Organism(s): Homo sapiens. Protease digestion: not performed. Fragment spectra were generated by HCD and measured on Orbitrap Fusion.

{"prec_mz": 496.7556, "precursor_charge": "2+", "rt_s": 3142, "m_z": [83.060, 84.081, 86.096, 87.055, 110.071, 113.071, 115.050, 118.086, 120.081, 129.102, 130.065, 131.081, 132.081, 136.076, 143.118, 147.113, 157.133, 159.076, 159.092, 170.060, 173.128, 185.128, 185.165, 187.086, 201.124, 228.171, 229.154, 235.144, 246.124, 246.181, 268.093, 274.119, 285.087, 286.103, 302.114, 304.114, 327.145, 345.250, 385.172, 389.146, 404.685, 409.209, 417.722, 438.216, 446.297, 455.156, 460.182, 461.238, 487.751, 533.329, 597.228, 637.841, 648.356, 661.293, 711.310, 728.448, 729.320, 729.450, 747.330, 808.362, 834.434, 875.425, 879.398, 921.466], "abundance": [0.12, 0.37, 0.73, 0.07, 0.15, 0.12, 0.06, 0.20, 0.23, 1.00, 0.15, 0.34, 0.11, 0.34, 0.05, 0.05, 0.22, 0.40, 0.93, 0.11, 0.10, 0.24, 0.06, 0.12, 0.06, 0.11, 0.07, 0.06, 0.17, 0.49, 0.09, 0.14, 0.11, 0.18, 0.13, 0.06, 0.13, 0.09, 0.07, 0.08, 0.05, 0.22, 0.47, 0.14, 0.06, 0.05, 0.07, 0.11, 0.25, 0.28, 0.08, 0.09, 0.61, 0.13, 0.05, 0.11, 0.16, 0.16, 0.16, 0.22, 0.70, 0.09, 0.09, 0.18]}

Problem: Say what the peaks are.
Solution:
y1 118.086
y2 246.181
y3 345.250
y4 446.297
y5 533.329
y6 648.356
y7 834.434
y7++ 417.722
y8 921.466
y8++ 461.238
b2 159.076
b4 460.182
b7 747.330
b8 875.425
b8++ 438.216
y2-H2O 228.171
y2-NH3 229.154
y7-NH3++ 409.209
b3-H2O 327.145
b7-H2O 729.320
a2 131.081
p-H2O++ 487.751
int(TV-CO) 173.128
int(TV) 201.124
int(SW-CO) 246.124
int(SW) 274.119
int(DST-H2O) 286.103
int(WD) 302.114
int(DST) 304.114
int(SWD) 389.146
imm(K-NH3) 84.081
imm(W) 159.092

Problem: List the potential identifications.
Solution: ASWDSTVKV (99%)

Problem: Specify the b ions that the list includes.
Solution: b2, b4, b7 and b8.

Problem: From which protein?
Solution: Protein FAN (NSMAF, Q92636), residues 730 to 738.

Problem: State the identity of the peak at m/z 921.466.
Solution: What appears at m/z 921.466 is y8, namely the last 8 residues (SWDSTVKV), charge 1+.